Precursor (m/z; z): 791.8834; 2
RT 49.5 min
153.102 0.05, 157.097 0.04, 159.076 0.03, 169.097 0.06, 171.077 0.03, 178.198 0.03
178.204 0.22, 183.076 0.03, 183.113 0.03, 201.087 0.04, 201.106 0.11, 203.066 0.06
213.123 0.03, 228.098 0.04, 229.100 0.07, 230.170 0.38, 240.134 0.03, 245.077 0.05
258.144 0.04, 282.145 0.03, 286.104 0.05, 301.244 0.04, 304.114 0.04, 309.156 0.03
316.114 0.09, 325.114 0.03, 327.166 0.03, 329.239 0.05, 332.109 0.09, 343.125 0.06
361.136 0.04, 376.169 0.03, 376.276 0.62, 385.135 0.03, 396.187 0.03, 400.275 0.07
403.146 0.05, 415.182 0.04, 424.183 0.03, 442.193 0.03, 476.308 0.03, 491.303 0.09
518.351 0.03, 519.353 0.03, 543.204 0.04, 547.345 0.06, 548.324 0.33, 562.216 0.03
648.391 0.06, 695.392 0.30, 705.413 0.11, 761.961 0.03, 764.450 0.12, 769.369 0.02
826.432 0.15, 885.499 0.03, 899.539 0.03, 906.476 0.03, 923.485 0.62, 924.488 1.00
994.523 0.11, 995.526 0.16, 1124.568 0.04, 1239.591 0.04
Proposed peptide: VGTSDEAPMFGDK[TMT6plex]
Probability: 0.99
Modifications: a TMT 6/10/11-plex tag on K13
Elemental formula: C65[13C]4H108N15[15N]O24S
Calculated monoisotopic mass: 1581.7548 Da
Precursor error: -1.6 ppm
Bonds covered: 9 of 12
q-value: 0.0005
Precursor neutral mass: 1581.752 Da
Residues the ladder does not order: V1-G2, S4-E6
Labelled peaks: y1 376.276 | y2 491.303 | y3 548.324 | y4 695.392 | y5 826.432 | y6 923.485 | y7 994.523 | b2 157.097 | b3 258.144 | b3-H2O 240.134 | b4-H2O 327.166 | b5-H2O 442.193 | int(TSD-H2O) 286.104 | int(TSD) 304.114 | int(DEA) 316.114 | int(SDE) 332.109 | int(GTSD) 361.136 | int(PMF) 376.169 | int(SDEA) 403.146 | tag ion 230.170

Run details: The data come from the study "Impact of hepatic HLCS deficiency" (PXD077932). The sample was taken from Mus musculus. The sample: run type: fraction series; material: liver; genotype: Hlcs floxed; time: 24 h fasted; tmt mix: eGFP-injected control and iCre-injected Hlcs liver knockout; fraction: 11. For digestion, trypsin was used. The fragmentation method was HCD, and the measurements were made on Orbitrap Fusion Lumos.